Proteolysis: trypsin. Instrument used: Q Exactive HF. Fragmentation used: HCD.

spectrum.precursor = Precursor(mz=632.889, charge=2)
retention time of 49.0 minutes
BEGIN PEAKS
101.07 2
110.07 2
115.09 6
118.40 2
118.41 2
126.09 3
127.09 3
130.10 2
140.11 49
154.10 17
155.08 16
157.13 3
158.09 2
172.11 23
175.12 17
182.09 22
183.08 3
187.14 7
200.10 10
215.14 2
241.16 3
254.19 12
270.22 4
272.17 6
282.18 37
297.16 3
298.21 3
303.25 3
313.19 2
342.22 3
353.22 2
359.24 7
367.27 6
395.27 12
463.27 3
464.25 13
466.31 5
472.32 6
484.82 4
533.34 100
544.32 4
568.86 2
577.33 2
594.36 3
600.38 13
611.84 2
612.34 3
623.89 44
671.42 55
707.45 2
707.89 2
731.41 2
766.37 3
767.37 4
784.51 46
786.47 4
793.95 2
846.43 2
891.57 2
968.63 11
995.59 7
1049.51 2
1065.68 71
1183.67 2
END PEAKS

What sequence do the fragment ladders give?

In neutral form, the 2+ precursor at m/z 632.889 has a mass of 1263.763 Da.

y series | from C-terminus | start H2O + H+ (19.018):
y1 175.12: +156.10 = R
y 359.24: +184.12 = a gap, perhaps A + L/I
y 472.32: +113.08 = L/I
y 600.38: +128.06 = Q
y 671.42: +71.04 = A
y 784.51: +113.09 = L/I
y 968.63: +184.12 = a gap, perhaps A + L/I
y 1065.68: +97.05 = P
Intact peptide (MH+) less the final y ion: 199.09 = a gap, perhaps A + Q

b-ion ladder, read starting at the N-terminus, from a single proton (1.007):
b2 200.10: +199.09 = a gap, perhaps A + Q
b3 297.16: +97.06 = P
b 594.36: +297.20 = unidentified residues

Together the steps give <199.09>P<184.12>LAQL<184.12>R, with each open stretch written as its mass. Any L could be I.

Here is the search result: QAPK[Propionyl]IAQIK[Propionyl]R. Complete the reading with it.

QA accounts for the 199.09 gap (calc. 199.096).
K[Propionyl] accounts for the 184.12 gap (calc. 184.121).
K[Propionyl] accounts for the 184.12 gap (calc. 184.121).
Whole peptide: calculated 1263.766 Da, measured 1263.763.

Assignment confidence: strong, 90%
Matched peaks:
- 101.07: a1+
- 158.09: y1-NH3+
- 172.11: a2+
- 175.12: y1+
- 182.09: b2-H2O+
- 183.08: b2-NH3+
- 200.10: b2+
- 254.19: int. PK[Propionyl]-CO
- 270.22: int. K[Propionyl]I-CO
- 282.18: int. PK[Propionyl]
- 297.16: b3+
- 298.21: int. K[Propionyl]I
- 313.19: int. IAQ
- 342.22: y2-NH3+
- 353.22: int. APK[Propionyl]
- 359.24: y2+
- 395.27: int. PK[Propionyl]I
- 463.27: b4-H2O+
- 464.25: b4-NH3+
- 466.31: int. APK[Propionyl]I
- 472.32: y3+
- 484.82: y7++
- 533.34: y8++
- 568.86: y9++
- 577.33: b5-NH3+
- 594.36: b5+
- 600.38: y4+
- 623.89: precursor-H2O++
- 671.42: y5+
- 707.45: int. PK[Propionyl]IAQI
- 784.51: y6+
- 968.63: y7+
- 1065.68: y8+